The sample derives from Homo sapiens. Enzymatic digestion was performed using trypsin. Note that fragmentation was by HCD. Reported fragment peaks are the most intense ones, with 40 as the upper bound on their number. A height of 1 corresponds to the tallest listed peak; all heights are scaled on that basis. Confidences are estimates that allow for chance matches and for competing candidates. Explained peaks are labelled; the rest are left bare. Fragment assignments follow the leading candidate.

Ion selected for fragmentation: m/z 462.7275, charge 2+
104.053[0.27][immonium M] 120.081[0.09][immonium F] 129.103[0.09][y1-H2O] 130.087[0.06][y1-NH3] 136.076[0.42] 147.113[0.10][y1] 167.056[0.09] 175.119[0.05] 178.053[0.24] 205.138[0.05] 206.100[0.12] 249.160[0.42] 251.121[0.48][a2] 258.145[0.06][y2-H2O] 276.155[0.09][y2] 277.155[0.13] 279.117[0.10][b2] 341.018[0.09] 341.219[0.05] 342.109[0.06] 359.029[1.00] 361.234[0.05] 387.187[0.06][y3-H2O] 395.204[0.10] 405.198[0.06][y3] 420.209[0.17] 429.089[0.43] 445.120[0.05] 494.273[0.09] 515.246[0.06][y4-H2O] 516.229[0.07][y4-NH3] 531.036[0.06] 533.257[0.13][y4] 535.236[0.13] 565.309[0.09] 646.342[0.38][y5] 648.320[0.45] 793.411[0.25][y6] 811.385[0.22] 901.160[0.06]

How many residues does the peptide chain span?
Length: 7 residues.

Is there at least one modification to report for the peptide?
No.

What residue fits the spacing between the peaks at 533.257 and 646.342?
The two peaks differ by 113.085; this matches leucine or isoleucine (L/I), residue mass 113.084.

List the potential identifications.
MFIQEEK - almost certain

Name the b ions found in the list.
b2.

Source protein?
BRD4-interacting chromatin-remodeling complex-associated protein (BICRA, Q9NZM4), residues 1178 to 1184.